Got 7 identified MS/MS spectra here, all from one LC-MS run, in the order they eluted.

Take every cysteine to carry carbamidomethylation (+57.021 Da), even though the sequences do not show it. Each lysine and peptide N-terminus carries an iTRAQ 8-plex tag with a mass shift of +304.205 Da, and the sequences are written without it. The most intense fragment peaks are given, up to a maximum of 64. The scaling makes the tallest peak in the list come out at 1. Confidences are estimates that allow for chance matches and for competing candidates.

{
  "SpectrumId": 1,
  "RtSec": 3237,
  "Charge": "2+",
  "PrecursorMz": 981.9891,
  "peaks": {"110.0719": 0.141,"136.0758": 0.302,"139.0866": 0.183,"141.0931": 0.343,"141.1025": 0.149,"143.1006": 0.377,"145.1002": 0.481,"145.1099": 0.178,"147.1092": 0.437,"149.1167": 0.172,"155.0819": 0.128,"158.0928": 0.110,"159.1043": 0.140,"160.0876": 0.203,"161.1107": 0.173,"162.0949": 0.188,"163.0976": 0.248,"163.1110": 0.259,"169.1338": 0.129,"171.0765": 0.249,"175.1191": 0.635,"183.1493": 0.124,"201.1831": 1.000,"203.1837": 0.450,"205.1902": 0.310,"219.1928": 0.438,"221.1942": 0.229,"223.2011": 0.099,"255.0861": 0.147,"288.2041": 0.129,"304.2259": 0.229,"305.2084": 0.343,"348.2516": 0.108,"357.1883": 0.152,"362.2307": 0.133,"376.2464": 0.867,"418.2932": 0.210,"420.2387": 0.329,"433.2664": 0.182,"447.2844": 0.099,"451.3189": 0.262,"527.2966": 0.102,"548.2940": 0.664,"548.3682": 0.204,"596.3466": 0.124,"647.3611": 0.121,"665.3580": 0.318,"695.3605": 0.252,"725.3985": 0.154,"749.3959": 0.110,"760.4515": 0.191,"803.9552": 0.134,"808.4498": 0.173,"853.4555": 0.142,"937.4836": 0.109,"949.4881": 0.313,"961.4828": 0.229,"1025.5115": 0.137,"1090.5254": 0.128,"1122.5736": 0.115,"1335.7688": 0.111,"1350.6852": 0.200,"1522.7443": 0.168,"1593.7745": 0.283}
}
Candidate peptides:
1. AGDFLEANYM[Oxidation]NLQR via the M+1 peak (confidence 98%)
Marked peaks:
immonium Y	136.0758
y1-NH3	158.0928
y1	175.1191
intact tag	305.2084
a1	348.2516
b1	376.2464
b2	433.2664
b3	548.2940
b4	695.3605
b5	808.4498
b6	937.4836
y8-CH4SO	961.4828
y9-CH4SO	1090.5254
b8	1122.5736

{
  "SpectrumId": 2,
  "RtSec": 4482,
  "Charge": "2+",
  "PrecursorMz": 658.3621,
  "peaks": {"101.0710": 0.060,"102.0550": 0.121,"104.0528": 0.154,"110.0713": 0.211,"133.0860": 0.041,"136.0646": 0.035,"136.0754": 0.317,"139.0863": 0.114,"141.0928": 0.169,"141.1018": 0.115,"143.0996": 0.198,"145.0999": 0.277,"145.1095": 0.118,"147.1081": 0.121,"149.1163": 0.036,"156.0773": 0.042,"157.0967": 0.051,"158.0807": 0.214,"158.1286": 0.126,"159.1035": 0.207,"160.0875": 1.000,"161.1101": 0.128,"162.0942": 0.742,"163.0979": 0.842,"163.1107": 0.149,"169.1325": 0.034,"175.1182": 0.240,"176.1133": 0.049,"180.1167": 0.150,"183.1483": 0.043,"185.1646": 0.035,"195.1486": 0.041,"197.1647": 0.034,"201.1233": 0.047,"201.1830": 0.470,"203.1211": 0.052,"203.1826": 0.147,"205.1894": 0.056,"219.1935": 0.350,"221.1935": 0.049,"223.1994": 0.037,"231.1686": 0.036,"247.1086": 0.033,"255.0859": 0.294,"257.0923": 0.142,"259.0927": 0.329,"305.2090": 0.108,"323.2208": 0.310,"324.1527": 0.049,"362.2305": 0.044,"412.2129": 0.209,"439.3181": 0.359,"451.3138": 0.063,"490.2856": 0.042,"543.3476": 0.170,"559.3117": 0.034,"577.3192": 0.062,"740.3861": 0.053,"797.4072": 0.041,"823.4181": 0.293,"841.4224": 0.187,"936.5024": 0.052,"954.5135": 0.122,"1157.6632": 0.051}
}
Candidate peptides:
1. GAGSYTIMVL (confidence 90%)
Marked peaks:
immonium M	104.0528
immonium Y	136.0754
y2	231.1686
intact tag	305.2090
b1	362.2305
b3	490.2856
b4-H2O	559.3117
b4	577.3192
b5	740.3861
b6-H2O	823.4181
b6	841.4224
b7-H2O	936.5024
b7	954.5135

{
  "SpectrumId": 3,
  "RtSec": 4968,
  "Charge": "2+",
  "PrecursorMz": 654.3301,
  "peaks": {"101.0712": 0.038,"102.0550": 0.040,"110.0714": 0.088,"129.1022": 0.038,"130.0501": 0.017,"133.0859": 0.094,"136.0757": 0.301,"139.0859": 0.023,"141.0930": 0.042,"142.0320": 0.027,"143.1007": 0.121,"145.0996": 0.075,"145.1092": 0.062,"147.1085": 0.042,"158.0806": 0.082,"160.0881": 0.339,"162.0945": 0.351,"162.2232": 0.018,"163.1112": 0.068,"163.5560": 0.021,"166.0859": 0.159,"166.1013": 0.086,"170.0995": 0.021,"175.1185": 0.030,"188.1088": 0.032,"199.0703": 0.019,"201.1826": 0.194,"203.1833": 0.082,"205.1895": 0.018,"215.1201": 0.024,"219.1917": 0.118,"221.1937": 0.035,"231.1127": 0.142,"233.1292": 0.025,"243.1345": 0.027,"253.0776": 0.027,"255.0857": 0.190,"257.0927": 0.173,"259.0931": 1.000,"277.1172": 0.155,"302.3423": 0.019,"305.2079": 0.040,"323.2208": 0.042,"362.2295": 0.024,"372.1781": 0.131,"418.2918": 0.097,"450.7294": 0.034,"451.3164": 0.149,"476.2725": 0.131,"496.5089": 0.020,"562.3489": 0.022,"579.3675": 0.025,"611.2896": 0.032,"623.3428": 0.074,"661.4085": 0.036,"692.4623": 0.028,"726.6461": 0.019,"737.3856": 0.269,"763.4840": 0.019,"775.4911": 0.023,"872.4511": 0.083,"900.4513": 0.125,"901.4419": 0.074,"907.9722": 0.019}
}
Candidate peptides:
1. GNFNYIEF (confidence 98%)
Marked peaks:
immonium E	102.0550
immonium Y	136.0757
y1	166.0859
y2-H2O	277.1172
b1	362.2295
b2	476.2725
b3	623.3428
b4	737.3856
a5	872.4511
b5	900.4513

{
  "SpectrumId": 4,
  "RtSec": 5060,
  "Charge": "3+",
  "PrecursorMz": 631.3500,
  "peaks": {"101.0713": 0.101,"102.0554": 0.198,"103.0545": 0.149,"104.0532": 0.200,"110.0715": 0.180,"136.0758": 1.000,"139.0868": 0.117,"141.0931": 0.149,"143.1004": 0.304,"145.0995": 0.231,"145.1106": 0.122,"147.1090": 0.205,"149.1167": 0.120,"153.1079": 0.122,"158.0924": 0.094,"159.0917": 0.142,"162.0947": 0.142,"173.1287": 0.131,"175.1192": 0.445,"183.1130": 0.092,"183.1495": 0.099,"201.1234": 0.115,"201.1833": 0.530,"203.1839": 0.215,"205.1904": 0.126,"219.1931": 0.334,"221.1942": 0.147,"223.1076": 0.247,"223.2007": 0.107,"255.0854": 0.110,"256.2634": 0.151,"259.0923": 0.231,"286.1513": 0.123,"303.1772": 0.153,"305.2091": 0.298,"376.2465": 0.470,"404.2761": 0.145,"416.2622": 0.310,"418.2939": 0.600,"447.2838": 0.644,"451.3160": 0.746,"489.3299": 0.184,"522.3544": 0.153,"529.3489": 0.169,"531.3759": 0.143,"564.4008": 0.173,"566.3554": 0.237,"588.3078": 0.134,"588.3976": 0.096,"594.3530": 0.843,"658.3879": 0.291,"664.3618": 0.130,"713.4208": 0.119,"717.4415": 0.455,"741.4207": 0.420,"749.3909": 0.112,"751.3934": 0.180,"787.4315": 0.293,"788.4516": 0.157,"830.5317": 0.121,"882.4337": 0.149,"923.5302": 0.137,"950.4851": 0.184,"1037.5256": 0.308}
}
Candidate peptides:
1. AAFFLSYEELLQR via the M+1 peak (confidence 99%)
Marked peaks:
immonium Q	101.0713
immonium E	102.0554
immonium Y	136.0758
y1-NH3	158.0924
int(LS-CO)	173.1287
y1	175.1192
int(LS-H2O)	183.1130
int(LS)	201.1234
int(EE)	259.0923
y2-NH3	286.1513
y2	303.1772
b1	376.2465
y3	416.2622
b2	447.2838
y4	529.3489
a3	566.3554
b3	594.3530
y5	658.3879
b4	741.4207
y12-H2O^2	749.3909
y6	787.4315
b6-H2O	923.5302
y7	950.4851
y8	1037.5256

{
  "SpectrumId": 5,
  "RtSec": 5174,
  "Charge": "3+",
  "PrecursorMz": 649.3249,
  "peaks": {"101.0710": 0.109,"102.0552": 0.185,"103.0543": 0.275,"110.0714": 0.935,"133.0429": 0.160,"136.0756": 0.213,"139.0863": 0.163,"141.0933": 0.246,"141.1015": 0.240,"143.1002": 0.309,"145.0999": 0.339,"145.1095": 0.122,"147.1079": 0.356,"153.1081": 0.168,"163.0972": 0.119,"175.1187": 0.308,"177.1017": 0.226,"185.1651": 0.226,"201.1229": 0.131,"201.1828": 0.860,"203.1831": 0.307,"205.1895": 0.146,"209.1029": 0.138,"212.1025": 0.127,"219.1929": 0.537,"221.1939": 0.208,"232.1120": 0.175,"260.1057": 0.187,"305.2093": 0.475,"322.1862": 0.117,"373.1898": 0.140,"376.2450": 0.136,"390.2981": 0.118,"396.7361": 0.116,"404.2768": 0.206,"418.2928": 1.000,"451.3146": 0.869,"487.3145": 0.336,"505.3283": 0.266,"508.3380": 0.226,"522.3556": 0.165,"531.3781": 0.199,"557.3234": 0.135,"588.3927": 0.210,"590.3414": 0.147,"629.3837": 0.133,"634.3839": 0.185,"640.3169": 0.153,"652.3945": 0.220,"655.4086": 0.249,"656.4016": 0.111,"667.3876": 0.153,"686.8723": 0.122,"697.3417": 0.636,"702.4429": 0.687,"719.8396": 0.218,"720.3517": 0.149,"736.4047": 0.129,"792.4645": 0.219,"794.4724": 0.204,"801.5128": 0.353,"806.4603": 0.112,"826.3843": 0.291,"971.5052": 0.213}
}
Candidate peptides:
1. ISFFDGFEGGFNFR via the M+2 peak (confidence 99%)
Marked peaks:
immonium E	102.0552
y1	175.1187
intact tag	305.2093
y2	322.1862
a1	390.2981
b1	418.2928
b2-H2O	487.3145
b2	505.3283
b3-H2O	634.3839
y5	640.3169
b3	652.3945
y6	697.3417
y7	826.3843
b6	971.5052

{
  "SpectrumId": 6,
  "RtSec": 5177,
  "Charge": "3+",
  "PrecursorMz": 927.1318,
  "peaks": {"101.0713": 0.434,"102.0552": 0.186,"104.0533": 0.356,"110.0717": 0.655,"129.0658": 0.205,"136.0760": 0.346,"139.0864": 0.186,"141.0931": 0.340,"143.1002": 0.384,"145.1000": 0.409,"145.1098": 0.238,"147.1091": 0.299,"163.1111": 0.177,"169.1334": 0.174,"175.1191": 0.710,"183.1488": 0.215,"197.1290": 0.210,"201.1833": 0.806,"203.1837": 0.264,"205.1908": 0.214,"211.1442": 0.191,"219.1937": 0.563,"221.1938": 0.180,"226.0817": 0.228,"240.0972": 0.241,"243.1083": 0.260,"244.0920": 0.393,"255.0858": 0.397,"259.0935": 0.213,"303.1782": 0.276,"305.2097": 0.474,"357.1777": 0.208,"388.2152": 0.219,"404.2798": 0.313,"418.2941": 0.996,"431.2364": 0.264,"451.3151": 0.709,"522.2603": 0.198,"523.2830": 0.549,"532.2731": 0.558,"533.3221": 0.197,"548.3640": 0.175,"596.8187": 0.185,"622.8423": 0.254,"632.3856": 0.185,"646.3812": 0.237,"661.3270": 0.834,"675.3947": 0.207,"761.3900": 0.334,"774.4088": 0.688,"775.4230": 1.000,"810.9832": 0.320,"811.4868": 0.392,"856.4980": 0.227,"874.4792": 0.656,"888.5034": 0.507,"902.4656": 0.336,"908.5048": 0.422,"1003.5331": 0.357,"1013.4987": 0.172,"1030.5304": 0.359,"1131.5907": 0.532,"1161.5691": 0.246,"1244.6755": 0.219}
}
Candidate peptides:
1. INNEIDQLMNQMQQIETQQR via the M+1 peak (confidence 95%)
Marked peaks:
immonium Q	101.0713
immonium E	102.0552
immonium M	104.0533
y1	175.1191
y2	303.1782
intact tag	305.2097
int(NEI)	357.1777
b1	418.2941
y3	431.2364
b3	646.3812
y5	661.3270
y6	774.4088
b4	775.4230
b5	888.5034
y7	902.4656
b6	1003.5331
y8-NH3	1013.4987
y8	1030.5304
b7	1131.5907
y9	1161.5691
b8	1244.6755

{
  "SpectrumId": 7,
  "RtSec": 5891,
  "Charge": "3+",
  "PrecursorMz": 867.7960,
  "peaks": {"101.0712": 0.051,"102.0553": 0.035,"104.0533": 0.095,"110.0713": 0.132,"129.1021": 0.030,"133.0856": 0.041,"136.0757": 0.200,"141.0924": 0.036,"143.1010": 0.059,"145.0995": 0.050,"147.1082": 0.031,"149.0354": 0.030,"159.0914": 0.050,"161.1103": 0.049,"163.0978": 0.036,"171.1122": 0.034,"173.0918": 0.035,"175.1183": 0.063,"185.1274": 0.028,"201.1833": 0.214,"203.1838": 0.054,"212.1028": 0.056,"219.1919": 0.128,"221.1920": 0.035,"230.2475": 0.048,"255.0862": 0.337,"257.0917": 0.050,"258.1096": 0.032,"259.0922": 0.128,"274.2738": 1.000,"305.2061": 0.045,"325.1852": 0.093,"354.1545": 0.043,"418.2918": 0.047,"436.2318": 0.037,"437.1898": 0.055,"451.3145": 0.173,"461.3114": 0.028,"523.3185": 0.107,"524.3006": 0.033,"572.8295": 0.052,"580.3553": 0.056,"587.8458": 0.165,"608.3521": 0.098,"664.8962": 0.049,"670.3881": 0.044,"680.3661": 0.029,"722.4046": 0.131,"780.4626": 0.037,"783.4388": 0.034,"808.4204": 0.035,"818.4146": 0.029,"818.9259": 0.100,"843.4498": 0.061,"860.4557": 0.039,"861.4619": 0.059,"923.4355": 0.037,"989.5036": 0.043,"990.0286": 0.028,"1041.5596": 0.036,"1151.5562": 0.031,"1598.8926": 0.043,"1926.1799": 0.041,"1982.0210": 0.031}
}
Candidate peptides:
1. RPVLFQEYLDIDQMIFNR (confidence 95%)
Marked peaks:
immonium Q	101.0712
immonium E	102.0553
immonium M	104.0533
immonium Y	136.0757
y1	175.1183
y3	436.2318
b1	461.3114
b6^2	523.3185
b7^2	587.8458
y5	680.3661
b10^2	783.4388
y6	808.4204
y7	923.4355
y9	1151.5562

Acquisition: The sample analysed here came from Homo sapiens. Tissue ground in liquid nitrogen, extracted in SDS/DTT/Tris buffer at 95 °C with sonication, tryptic digestion, iTRAQ labelling, LC-MS/MS on a Q Exactive. Peptides were generated by digestion with trypsin. The data come from Q Exactive.